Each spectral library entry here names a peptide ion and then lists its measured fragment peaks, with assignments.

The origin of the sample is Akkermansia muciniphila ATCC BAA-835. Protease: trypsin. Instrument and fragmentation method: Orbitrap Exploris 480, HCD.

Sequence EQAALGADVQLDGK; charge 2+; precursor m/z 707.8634
102.0547 (5) <a1>;
110.0712 (8);
129.0659 (8) <int GA>;
129.1020 (17) <y1-H2O>;
136.0752 (4);
143.1181 (6) <int LG-CO>;
147.0764 (5);
171.1132 (4) <int LG>;
175.1190 (5);
204.1340 (5) <y2>;
240.0977 (21) <b2-H2O>;
254.1615 (4);
258.1082 (13) <b2>;
311.1347 (43) <b3-H2O>;
319.1618 (6) <y3>;
329.1443 (11) <b3>;
382.1716 (21) <b4-H2O>;
400.1834 (8) <b4>;
432.2469 (10) <y4>;
543.2799 (4) <y5-NH3>;
560.3062 (8) <y5>;
567.3704 (8);
577.2714 (4);
584.2987 (6);
594.3758 (11);
595.3646 (40);
637.3311 (5);
659.3745 (9) <y6>;
680.4482 (100);
690.3511 (11);
698.8557 (10) <p-H2O^2>;
699.3502 (10) <p-NH3^2>;
774.4005 (8) <y7>;
845.4301 (8) <y8>;
902.4591 (62) <y9>;
940.4899 (4);
997.5353 (5) <y10-H2O>;
1015.5435 (25) <y10>;
1086.5806 (17) <y11>;
1157.6118 (16) <y12>
Conf.: 0.99

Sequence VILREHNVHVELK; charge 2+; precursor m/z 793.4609
110.0711 (14) <imm H>;
129.1019 (11) <y1-H2O>;
147.1128 (8) <y1>;
175.1188 (9);
260.1962 (14) <y2>;
366.1780 (5) <int HVE>;
371.2282 (16) <y3-H2O>;
389.2392 (20) <y3>;
431.7459 (5) <b7^2>;
475.2790 (4);
481.2832 (5) <b8^2>;
488.3066 (18) <y4>;
535.8142 (23);
549.8123 (44) <b9^2>;
565.3447 (19);
585.3455 (11);
599.3459 (24) <b10^2>;
611.3852 (6) <b5>;
625.3685 (17) <y5>;
649.8675 (8);
655.3550 (5) <b11-NH3^2>;
663.8664 (100) <b11^2>;
706.4127 (9);
720.4080 (32) <b12^2>;
720.9092 (42) <b12^2 13C>;
724.4290 (4) <y6>;
729.4122 (10);
748.4461 (6) <b6>;
776.4321 (6);
784.4564 (15) <p-H2O^2>;
784.9536 (32) <p-NH3^2>;
862.4830 (9) <b7>;
933.5650 (14) <a8>;
961.5574 (32) <b8>;
975.5338 (4) <y8>;
1098.6156 (19) <b9>;
1169.6953 (10) <a10>;
1197.6873 (19) <b10>;
1326.7318 (6) <b11>;
1327.7324 (6) <b11 13C>
Conf.: 0.99